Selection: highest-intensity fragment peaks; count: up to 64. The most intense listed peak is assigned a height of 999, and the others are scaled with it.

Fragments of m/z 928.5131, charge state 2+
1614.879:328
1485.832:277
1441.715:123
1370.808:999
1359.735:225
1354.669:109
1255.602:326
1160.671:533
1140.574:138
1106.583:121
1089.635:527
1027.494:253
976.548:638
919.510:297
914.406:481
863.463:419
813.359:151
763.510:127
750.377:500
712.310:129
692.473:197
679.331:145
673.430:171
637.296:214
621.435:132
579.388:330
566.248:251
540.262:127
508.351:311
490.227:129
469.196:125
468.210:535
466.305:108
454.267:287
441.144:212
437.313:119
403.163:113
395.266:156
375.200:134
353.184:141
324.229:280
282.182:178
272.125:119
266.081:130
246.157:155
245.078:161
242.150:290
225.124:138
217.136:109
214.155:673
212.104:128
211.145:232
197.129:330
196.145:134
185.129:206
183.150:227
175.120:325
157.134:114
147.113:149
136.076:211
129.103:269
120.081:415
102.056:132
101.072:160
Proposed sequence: QIEDPLAILILFDEAR
Est. probability: 0.99
Calculated mass: 1855.0091 Da
Error: +1.4 ppm
Share of listed intensity explained: 64%
Protein's organism: Homo sapiens
Observed mass: 1855.012 Da
Residues whose order the peaks leave open: Q1-I2, P5-L6
Fragment assignments:
101.072 a1
102.056 imm. E
120.081 imm. F
157.134 int(LA-28)
175.120 y1
183.150 int(PL-28)
185.129 int(LA)
211.145 int(PL)
214.155 a2
225.124 b2-17
242.150 b2
245.078 int(ED)
246.157 y2
282.182 int(PLA)
353.184 b3-18
375.200 y3
395.266 int(PLAI)
468.210 b4-18
469.196 b4-17
490.227 y4
508.351 int(PLAIL)
566.248 b5-17
621.435 int(PLAILI)
637.296 y5
679.331 b6-17
750.377 y6
863.463 y7
919.510 p-18^2
976.548 y8
1089.635 y9
1160.671 y10
1370.808 y12
1485.832 y13
1614.879 y14

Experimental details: This one is from Homo sapiens. The sample: material: bladder tissue; method: LC-MS/MS, Q Exactive HF. Protein cleavage by trypsin. The fragments were produced by HCD.